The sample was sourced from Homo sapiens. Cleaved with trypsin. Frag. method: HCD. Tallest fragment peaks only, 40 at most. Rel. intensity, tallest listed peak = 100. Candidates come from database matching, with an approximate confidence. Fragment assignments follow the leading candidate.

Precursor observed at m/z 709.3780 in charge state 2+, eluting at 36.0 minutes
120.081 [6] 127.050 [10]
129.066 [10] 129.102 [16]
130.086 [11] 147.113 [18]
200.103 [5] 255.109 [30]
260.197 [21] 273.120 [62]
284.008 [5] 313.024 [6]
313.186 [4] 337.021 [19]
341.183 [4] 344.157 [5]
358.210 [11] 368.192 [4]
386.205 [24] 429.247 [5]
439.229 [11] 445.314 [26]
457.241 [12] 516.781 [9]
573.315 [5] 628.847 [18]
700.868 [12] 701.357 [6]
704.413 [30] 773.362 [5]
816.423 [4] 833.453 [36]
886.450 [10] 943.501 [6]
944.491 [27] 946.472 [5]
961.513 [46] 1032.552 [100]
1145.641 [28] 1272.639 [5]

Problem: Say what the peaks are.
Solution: 147.113 = y1 +K, 260.197 = y2 +I, 445.314 = y4 +GK, 704.413 = y6 +MQ, 833.453 = y7 +E, 961.513 = y8 +Q, 1032.552 = y9 +A, 516.781 = y9 2+, 1145.641 = y10 +L, 573.315 = y10 2+, 273.120 = b3 +GSQ, 386.205 = b4 +L, 457.241 = b5 +A, 129.102 = y1-H2O, 130.086 = y1-NH3, 816.423 = y7-NH3, 943.501 = y8-H2O, 944.491 = y8-NH3, 127.050 = b2-H2O, 255.109 = b3-H2O, 368.192 = b4-H2O, 439.229 = b5-H2O, 358.210 = a4, 429.247 = a5, 700.868 = prec-NH3 2+, 200.103 = internal-AQ, 313.186 = internal-QLA

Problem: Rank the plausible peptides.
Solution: GSQLAQEMQGKIK, probability 99%

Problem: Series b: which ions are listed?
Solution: b3, b4 and b5.